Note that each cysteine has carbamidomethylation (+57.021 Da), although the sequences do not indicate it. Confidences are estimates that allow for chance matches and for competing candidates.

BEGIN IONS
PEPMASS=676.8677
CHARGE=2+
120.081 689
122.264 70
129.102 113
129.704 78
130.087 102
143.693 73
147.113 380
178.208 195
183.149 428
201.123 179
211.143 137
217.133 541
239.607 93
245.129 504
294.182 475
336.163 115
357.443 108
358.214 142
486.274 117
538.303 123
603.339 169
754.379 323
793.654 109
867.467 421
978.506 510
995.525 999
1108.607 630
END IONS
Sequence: FPIQLTDMIFK (very high)
PTMs: none; Formula: C65H101N13O16S; Share of listed intensity explained: 87%; Cleavages seen: 8 of 10; Protein match: Protein artichoke (LOC113496318, A0A7E5VSG8); Position in protein: 103-113; Taxon: Trichoplusia ni
Ions assigned: 120.081 Imm-F; 129.102 y1-H2O; 130.087 y1-NH3; 147.113 y1; 183.149 internal PI-CO; 211.143 internal PI; 217.133 a2; 245.129 b2; 294.182 y2; 358.214 b3; 486.274 b4; 538.303 y4; 603.339 y10++; 754.379 y6; 867.467 y7; 978.506 y8-NH3; 995.525 y8; 1108.607 y9

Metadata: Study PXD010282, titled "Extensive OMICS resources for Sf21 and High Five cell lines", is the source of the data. The study covers Spodoptera frugiperda and Trichoplusia ni. Conditions of this sample: strain: High Five; material: cells; extract: tryptic peptides, high pH reversed-phase prefractionated; method: MaxQuant Andromeda peak list, HCD FTMS. Proteins were proteolysed with trypsin. Note that fragments of known charge are reported as if singly charged.